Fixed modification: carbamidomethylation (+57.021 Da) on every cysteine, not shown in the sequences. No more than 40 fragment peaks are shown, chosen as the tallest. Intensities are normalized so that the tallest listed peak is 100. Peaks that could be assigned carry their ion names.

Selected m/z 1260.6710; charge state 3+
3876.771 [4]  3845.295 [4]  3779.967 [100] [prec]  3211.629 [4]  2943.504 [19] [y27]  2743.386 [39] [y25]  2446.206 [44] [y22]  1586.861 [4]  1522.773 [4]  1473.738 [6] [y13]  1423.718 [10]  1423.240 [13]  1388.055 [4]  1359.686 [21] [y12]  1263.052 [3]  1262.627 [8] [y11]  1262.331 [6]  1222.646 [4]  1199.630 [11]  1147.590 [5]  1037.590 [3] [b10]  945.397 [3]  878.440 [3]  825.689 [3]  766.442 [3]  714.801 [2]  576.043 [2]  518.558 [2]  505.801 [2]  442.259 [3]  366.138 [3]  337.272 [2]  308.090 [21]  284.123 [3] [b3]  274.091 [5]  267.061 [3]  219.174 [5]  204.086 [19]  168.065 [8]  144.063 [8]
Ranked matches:
  DAPIVNKVVTPLSPPTNLHLEANPDTGVLTVSWER - low
Measured neutral mass: 3778.991 Da

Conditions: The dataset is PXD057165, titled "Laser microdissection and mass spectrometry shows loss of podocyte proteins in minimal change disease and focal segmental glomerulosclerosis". Organism(s): Homo sapiens. Sample conditions: material: kidney glomeruli (laser-microdissected, FFPE biopsy); clinical group: primary focal segmental glomerulosclerosis. Digestion enzyme: trypsin. Instrument | Q Exactive.